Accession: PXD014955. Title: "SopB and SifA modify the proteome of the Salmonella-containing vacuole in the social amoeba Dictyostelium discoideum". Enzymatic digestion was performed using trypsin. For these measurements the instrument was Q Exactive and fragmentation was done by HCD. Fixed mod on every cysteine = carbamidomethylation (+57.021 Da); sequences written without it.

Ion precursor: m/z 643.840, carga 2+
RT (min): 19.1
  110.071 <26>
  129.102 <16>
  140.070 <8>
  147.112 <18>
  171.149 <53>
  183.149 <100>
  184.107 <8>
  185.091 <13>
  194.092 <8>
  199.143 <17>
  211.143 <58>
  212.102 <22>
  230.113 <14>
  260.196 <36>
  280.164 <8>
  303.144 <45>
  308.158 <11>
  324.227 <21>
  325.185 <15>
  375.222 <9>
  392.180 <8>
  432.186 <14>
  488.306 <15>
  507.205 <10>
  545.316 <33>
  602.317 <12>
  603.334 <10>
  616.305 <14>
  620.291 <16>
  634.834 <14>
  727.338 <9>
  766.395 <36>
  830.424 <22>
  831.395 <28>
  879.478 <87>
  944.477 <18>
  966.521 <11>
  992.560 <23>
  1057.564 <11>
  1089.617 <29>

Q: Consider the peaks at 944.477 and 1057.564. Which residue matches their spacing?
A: Spacing 113.087 -> leucine or isoleucine (L/I), residue mass 113.084.

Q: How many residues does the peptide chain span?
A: Length: 11 residues.

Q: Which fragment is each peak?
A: 303.144: y2, 831.395: y7, 110.071: H immonium, 212.102: b2-H2O, 944.477: y8, 325.185: b3-H2O, 230.113: b2, 634.834: parent-H2O^2+, 432.186: y3, 616.305: y5, 966.521: b9-H2O, 1057.564: y9, 727.338: y6-NH3

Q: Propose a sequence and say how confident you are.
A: QTILSQALEHF (prob. 99%)

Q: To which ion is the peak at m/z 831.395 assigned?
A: The ion y7 gives the peak at m/z 831.395; it corresponds to the last 7 residues (SQALEHF), charge 1+.

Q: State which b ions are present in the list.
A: b2.